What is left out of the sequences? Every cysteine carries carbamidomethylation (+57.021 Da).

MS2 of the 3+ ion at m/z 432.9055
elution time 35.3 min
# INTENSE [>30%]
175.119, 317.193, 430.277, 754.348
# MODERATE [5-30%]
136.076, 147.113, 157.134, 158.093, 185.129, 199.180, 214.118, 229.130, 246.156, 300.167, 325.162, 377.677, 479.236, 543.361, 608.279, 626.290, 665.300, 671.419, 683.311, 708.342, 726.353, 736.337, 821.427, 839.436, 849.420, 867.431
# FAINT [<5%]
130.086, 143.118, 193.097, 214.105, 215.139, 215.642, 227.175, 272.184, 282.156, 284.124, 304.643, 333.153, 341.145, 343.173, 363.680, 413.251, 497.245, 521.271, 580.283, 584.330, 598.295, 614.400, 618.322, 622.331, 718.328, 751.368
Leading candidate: EGRPGEGAILAAR
Estimated confidence: very high
Chemical formula: C54H93N19O18 | Calculated mass: 1295.6946 Da | Explained intensity: 86% | Order taken from the database: G2-R3, P4-G5
Annotated peaks:
y1 +R	175.119
y2 +A	246.156
y3 +A	317.193
y4 +L	430.277
y4(2+)	215.642
y5 +I	543.361
y5(2+)	272.184
y6 +A	614.400
y7 +G	671.419
y12(2+)	584.330
b3 +EGR	343.173
b5 +PG	497.245
b6 +E	626.290
b7 +G	683.311
b8 +A	754.348
b8(2+)	377.677
b9 +I	867.431
y1-17	158.093
y2-17	229.130
y3-17	300.167
y4-17	413.251
b3-18	325.162
b5-18	479.236
b6-18	608.279
b6-18(2+)	304.643
b7-18	665.300
b7-18(2+)	333.153
b8-18	736.337
b9-18	849.420
a6	598.295
a8	726.353
a9	839.436
int(AI-28)	157.134
int(AI)	185.129
int(IL-28)	199.180
int(IL)	227.175
int(PGE)	284.124
int(PGEG)	341.145

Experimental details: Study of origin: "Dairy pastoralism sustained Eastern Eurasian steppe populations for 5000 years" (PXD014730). Sample conditions: organism: Homo sapiens (ancient); material: dental calculus; extract: demineralized, SP3 protein extraction. The digestion used trypsin. The mass spectrometer was Q Exactive.